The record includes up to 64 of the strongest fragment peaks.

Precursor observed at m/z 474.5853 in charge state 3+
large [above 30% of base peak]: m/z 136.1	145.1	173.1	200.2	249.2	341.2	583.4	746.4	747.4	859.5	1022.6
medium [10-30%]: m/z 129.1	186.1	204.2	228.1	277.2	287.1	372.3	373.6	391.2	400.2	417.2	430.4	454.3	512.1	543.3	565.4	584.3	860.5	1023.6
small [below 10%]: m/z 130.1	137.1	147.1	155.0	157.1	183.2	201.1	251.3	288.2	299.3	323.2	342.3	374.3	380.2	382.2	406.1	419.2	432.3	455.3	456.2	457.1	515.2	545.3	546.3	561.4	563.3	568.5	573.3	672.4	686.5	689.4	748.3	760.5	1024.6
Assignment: TANLYLYEIHGK - 99%
Precursor mass error: -0.7 ppm | Explained intensity: 68% | Backbone bonds with an ion: 10 of 11 | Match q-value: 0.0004 | From protein: Endonuclease III (nth, B8I392) | Species: Ruminiclostridium cellulolyticum | Order not fixed by the main ion series: T1-A2
Ions assigned: immonium Y 136.1, a2 145.1, y6 746.4, y3 341.2, y7 859.5, b2 173.1, y5 583.4, y8 1022.6, y6 isotope 747.4, y8 isotope 1023.6, y4 454.3, y7 isotope 860.5, b3 287.1, y2-H2O 186.1, b4 400.2, y2 204.2, y5 isotope 584.3, y8^2+ 512.1, y1-H2O 129.1, a4 372.3, y7^2+ 430.4, y5-H2O 565.4, y3-H2O 323.2, b2-H2O 155.0, y1 147.1, b4-H2O 382.2, b5 563.3, b5-H2O 545.3, y9^2+ 568.5, y4 isotope 455.3

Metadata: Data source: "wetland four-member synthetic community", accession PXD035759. The protease used was trypsin. Fragmentation by HCD; spectra measured on LTQ Orbitrap Elite. Fragment masses are of low resolution, good to about 0.5 m/z.